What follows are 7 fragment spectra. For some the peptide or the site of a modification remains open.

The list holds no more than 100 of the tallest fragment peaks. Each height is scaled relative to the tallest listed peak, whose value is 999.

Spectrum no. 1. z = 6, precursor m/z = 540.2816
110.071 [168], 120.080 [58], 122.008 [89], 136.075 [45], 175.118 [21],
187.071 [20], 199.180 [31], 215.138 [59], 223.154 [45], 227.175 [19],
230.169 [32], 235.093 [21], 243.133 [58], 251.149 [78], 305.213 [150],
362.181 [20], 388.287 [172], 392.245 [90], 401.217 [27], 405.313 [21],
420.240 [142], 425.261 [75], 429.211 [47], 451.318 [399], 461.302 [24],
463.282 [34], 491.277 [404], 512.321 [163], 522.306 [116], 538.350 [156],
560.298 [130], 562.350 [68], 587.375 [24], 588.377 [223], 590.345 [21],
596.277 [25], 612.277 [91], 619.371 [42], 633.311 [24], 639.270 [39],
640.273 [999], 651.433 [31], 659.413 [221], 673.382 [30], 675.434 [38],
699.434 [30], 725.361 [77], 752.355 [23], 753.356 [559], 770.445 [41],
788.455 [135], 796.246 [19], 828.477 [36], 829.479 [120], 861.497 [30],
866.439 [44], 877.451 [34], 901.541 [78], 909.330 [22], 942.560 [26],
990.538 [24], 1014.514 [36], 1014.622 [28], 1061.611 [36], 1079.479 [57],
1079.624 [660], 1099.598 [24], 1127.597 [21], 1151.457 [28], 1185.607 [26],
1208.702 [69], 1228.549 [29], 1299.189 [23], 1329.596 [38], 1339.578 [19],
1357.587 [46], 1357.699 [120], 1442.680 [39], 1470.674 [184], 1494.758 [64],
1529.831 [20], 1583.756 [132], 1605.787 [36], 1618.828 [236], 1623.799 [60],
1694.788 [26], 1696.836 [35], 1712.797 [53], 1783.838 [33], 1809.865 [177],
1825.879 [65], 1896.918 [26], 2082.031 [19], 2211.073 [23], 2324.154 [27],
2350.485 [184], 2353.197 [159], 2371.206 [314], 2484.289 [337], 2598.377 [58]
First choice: [+304.2071]-DAC[+45.9877]IIEK[+304.2071]GEEHC[+45.9877]GHLIEAHK[+304.2071]
Match probability: 0.90
Competing matches: nothing close
What each peak is: y1 (451.318) | y2 (588.377) | y3 (659.413) | y4 (788.455) | y5 (901.541) | y6 (1014.622) | y8 (1208.702) | y9 (1357.699) | y10 (1494.758) | y11 (1623.799) | y13 (1809.865) | y15 (2371.206) | y16 (2484.289) | y17++ (1299.189) | b1 (420.240) | b2 (491.277) | b3 (640.273) | b4 (753.356) | b5 (866.439) | y4-H2O (770.445) | y11-H2O (1605.787) | y15-H2O (2353.197) | a1 (392.245) | a2 (463.282) | a3 (612.277) | a4 (725.361) | parent++ (1618.828) | int GE (187.071) | int II-CO (199.180) | int IE-CO (215.138) | int HL-CO (223.154) | int II (227.175) | int IE (243.133) | int HL (251.149) | int EK[+304.2071] (562.350) | int EK[+304.2071]G (619.371) | int IEK[+304.2071] (675.434) | immonium H (110.071) | intact tag (305.213)

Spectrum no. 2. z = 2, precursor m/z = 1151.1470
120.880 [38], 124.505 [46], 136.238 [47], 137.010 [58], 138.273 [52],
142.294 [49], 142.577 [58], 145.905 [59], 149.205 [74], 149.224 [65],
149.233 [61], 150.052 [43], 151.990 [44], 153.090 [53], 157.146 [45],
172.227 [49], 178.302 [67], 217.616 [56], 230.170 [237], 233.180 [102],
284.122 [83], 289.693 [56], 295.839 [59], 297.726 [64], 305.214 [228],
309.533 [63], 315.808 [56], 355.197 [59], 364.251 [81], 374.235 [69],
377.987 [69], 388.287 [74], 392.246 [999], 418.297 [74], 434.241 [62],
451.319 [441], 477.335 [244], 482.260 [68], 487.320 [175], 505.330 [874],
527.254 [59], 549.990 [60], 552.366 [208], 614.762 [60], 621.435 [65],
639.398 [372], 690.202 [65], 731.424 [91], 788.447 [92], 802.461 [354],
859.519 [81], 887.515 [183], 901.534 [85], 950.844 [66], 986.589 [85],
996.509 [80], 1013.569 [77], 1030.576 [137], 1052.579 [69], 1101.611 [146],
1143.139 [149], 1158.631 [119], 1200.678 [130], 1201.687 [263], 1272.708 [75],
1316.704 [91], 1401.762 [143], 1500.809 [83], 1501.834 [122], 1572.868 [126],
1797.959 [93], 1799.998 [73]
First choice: [TMTpro]-SLPEGVVDGIEVYSTK[TMTpro]
Match probability: 0.99
Competing matches: nothing close
What each peak is: y1 (451.319) | y2 (552.366) | y3 (639.398) | y4 (802.461) | y5 (901.534) | y6 (1030.576) | y8 (1200.678) | b1 (392.246) | b2 (505.330) | b4 (731.424) | b5 (788.447) | b6 (887.515) | b7 (986.589) | b8 (1101.611) | b9 (1158.631) | b2-H2O (487.320) | a1 (364.251) | a2 (477.335) | a6 (859.519) | int PEG (284.122) | int PEGVV (482.260) | intact tag (305.214)

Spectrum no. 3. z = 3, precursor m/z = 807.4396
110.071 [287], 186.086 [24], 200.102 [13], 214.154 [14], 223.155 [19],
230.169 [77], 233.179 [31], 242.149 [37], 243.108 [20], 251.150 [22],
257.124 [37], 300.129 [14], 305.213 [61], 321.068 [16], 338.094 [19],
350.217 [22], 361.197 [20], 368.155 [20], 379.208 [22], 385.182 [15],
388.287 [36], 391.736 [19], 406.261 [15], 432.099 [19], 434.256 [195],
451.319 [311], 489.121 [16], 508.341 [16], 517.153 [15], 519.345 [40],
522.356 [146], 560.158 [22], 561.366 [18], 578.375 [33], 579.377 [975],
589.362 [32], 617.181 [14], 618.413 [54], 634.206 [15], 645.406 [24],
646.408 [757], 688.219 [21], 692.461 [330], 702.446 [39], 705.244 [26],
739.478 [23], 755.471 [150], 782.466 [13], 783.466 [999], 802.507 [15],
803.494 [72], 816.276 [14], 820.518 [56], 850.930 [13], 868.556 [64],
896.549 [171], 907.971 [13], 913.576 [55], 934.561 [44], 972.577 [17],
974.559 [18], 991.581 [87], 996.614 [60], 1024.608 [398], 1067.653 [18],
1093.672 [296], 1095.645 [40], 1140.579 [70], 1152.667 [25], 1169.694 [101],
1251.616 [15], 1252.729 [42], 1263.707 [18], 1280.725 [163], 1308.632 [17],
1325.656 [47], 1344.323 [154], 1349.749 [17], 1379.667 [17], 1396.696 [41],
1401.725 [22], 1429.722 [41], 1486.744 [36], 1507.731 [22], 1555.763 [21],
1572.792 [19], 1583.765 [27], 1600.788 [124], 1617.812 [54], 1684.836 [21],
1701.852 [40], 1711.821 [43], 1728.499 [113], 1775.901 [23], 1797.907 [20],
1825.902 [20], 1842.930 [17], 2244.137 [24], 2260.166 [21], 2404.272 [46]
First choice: [+304.2071]-EIVHLQAGQC[+45.9877]GNQIGAK[+304.2071]
Match probability: 0.55
Competing matches: [+304.2071]-EIVHIQAGQC[+45.9877]GNQIGAK[+304.2071] (confidence 0.30)
What each peak is (best match): y1 (451.319) | y2 (522.356) | y3 (579.377) | y4 (692.461) | y5 (820.518) | y6 (934.561) | y7 (991.581) | y8 (1140.579) | y10 (1325.656) | y11 (1396.696) | b1 (434.256) | b3 (646.408) | b4 (783.466) | b5 (896.549) | b6 (1024.608) | b7 (1095.645) | b8 (1152.667) | b9 (1280.725) | b10 (1429.722) | b11 (1486.744) | b12 (1600.788) | y3-H2O (561.366) | y5-NH3 (803.494) | y7-NH3 (974.559) | y9-NH3 (1251.616) | y10-NH3 (1308.632) | y11-NH3 (1379.667) | y12-NH3 (1507.731) | b9-NH3 (1263.707) | b12-NH3 (1583.765) | b13-NH3 (1711.821) | a1 (406.261) | a2 (519.345) | a3 (618.413) | a4 (755.471) | a5 (868.556) | a6 (996.614) | a7 (1067.653) | a9 (1252.729) | a10 (1401.725) | a12 (1572.792) | int GQ (186.086) | int QA (200.102) | int LQ-CO (214.154) | int HL-CO (223.155) | int LQ (242.149) | int NQ (243.108) | int HL (251.150) | int QAG (257.124) | int GNQ (300.129) | int C[+45.9877]GN (321.068) | int IVH (350.217) | int HLQ (379.208) | int QAGQ (385.182) | immonium H (110.071) | intact tag (305.213)

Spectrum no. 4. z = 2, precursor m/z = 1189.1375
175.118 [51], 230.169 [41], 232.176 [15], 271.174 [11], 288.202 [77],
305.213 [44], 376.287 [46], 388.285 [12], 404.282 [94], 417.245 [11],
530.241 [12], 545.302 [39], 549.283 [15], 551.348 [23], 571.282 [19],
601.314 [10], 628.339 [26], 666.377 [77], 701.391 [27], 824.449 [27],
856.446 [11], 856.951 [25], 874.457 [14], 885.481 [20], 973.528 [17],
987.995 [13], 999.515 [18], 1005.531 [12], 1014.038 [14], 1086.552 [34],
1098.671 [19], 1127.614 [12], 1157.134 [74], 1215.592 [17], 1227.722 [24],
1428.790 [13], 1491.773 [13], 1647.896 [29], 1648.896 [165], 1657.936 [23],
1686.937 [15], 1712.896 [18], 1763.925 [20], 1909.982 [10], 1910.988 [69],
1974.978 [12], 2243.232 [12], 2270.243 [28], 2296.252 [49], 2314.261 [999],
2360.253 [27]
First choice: [TMTpro]-VFDK[TMTpro]ESNGTVM[Oxidation]GAELR
Match probability: 0.99
Competing matches: nothing close
What each peak is: y1 (175.118) | y2 (288.202) | y3 (417.245) | y5 (545.302) | y13++ (856.446) | b1 (404.282) | b2 (551.348) | b3 (666.377) | b4 (1098.671) | b5 (1227.722) | b7 (1428.790) | y2-NH3 (271.174) | y6-CH4SO (628.339) | y9-CH4SO (885.481) | y10-CH4SO (999.515) | y11-CH4SO (1086.552) | y12-CH4SO (1215.592) | y13-CH4SO (1647.896) | y13-CH4SO++ (824.449) | y15-CH4SO (1909.982) | a1 (376.287) | parent-CH4SO++ (1157.134) | intact tag (305.213)

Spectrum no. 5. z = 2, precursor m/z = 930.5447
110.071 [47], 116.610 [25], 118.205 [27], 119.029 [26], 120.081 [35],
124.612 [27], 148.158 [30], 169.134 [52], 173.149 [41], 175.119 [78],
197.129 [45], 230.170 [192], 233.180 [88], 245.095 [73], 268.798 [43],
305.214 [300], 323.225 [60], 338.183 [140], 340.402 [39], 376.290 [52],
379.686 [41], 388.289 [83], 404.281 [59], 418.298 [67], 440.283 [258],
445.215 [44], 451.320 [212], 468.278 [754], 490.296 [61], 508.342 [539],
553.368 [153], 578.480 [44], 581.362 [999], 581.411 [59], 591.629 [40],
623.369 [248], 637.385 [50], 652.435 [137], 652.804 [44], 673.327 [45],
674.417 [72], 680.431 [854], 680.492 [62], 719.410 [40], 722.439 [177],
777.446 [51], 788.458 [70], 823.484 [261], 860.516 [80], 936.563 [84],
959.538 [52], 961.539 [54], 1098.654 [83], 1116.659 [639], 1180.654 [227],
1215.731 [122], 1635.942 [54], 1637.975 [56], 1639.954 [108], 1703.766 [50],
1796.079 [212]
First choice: [TMTpro]-YIVPM[Oxidation]ITVDGK[TMTpro]
Match probability: 0.99
Competing matches: nothing close
What each peak is: y1 (451.320) | y2 (508.342) | y3 (623.369) | y4 (722.439) | y5 (823.484) | y6 (936.563) | y8 (1180.654) | b1 (468.278) | b2 (581.362) | b3 (680.431) | y8-CH4SO (1116.659) | y9-CH4SO (1215.731) | b5-CH4SO (860.516) | a1 (440.283) | a2 (553.368) | a3 (652.435) | int VP-CO (169.134) | int VP (197.129) | int PM[Oxidation] (245.095) | int PM[Oxidation]ITVD (673.327) | intact tag (305.214)

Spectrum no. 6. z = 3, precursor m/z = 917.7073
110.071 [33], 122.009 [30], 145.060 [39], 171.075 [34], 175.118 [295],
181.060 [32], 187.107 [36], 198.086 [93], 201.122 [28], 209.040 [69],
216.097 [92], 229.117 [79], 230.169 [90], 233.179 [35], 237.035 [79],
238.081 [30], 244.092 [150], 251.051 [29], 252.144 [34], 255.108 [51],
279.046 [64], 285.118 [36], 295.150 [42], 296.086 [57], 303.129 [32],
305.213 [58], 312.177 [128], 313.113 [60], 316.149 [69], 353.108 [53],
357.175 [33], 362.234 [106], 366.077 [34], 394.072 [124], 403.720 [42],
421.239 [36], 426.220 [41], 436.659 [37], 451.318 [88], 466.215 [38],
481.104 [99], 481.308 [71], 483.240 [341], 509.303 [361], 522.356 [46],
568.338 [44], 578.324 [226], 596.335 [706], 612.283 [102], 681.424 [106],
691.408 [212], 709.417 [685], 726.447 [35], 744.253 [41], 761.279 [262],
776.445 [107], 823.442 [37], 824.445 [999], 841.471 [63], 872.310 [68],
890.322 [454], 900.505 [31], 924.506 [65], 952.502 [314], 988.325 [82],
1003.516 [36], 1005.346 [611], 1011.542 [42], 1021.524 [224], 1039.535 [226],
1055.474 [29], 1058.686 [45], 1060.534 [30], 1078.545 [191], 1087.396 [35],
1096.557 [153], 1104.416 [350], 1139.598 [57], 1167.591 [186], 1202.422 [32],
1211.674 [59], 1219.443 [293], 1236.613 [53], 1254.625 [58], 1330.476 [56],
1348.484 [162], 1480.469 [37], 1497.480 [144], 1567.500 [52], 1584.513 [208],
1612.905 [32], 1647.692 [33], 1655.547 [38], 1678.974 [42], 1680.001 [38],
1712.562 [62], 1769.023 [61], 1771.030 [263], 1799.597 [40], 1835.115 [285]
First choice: [+304.2071]-GFSLDQSGASC[+45.9877]EDVDEC[+45.9877]EGNHR
Match probability: 0.90
Competing matches: nothing close
What each peak is: y1 (175.118) | y2 (312.177) | y3 (426.220) | y4 (483.240) | y5 (612.283) | y6 (761.279) | y7 (890.322) | y8 (1005.346) | y9 (1104.416) | y10 (1219.443) | y11 (1348.484) | y12 (1497.480) | y13 (1584.513) | y14 (1655.547) | y15 (1712.562) | y16 (1799.597) | b1 (362.234) | b2 (509.303) | b3 (596.335) | b4 (709.417) | b5 (824.445) | b6 (952.502) | b7 (1039.535) | b8 (1096.557) | b9 (1167.591) | b10 (1254.625) | b13 (1647.692) | y2-NH3 (295.150) | y4-NH3 (466.215) | y6-NH3 (744.253) | y7-H2O (872.310) | y7-H2O++ (436.659) | y8-NH3 (988.325) | y9-NH3 (1087.396) | y10-NH3 (1202.422) | y11-H2O (1330.476) | b3-H2O (578.324) | b4-H2O (691.408) | b7-H2O (1021.524) | b8-H2O (1078.545) | b10-H2O (1236.613) | a2 (481.308) | a3 (568.338) | a4 (681.424) | a6 (924.506) | a7 (1011.542) | a9 (1139.598) | int SG (145.060) | int QS-H2O (198.086) | int SL (201.122) | int SC[+45.9877]-CO (209.040) | int QS (216.097) | int LD (229.117) | int SC[+45.9877] (237.035) | int DQ (244.092) | int C[+45.9877]E-CO (251.051) | int C[+45.9877]E (279.046) | int SGAS (303.129) | int SLD (316.149) | int LDQ (357.175) | int SC[+45.9877]E (366.077) | int C[+45.9877]ED (394.072) | int SC[+45.9877]ED (481.104) | immonium H (110.071) | intact tag (305.213)

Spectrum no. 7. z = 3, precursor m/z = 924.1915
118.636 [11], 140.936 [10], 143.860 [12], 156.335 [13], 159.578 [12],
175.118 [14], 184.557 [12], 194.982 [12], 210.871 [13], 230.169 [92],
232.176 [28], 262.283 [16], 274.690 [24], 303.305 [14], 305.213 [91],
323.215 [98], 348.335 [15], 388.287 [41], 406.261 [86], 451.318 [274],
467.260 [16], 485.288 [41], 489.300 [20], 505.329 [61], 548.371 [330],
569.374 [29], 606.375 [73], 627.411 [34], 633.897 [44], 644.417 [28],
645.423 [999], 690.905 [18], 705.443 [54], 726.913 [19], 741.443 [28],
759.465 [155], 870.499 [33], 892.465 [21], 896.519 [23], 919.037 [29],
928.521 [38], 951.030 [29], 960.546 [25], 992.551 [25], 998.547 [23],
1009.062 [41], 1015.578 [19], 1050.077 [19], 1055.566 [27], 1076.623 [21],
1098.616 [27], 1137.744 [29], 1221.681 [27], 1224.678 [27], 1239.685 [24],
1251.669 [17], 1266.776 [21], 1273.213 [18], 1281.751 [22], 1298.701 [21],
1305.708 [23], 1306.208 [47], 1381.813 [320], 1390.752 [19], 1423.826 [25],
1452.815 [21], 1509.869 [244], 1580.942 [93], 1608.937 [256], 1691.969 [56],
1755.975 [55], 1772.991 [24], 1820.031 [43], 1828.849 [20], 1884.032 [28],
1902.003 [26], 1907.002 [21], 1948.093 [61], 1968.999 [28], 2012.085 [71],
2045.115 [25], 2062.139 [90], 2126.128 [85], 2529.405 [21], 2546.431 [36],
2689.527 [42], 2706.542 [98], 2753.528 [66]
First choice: [TMTpro]-TVTVK[TMTpro]EDQVM[Oxidation]QQNPPK[TMTpro]
Match probability: 0.99
Competing matches: nothing close
What each peak is: y1 (451.318) | y2 (548.371) | y2++ (274.690) | y3 (645.423) | y3++ (323.215) | y4 (759.465) | y6 (1015.578) | b1 (406.261) | b2 (505.329) | b3 (606.375) | b4 (705.443) | b5 (1137.744) | b5++ (569.374) | b6 (1266.776) | b6++ (633.897) | b7 (1381.813) | b8 (1509.869) | b9 (1608.937) | b10 (1755.975) | b11 (1884.032) | b12 (2012.085) | b13 (2126.128) | y3-H2O (627.411) | y5-NH3 (870.499) | y6-NH3 (998.547) | y7-CH4SO (1098.616) | b10-CH4SO (1691.969) | b11-CH4SO (1820.031) | b12-CH4SO (1948.093) | b13-CH4SO (2062.139) | a9 (1580.942) | intact tag (305.213)

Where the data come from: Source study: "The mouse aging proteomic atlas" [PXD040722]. Sample source (organism): Mus musculus. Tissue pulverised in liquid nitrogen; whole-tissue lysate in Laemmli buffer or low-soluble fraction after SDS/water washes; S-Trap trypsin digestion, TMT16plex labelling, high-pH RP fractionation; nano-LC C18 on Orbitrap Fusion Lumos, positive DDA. Digestion enzyme: trypsin. Measurements were performed with Orbitrap Fusion Lumos as the instrument.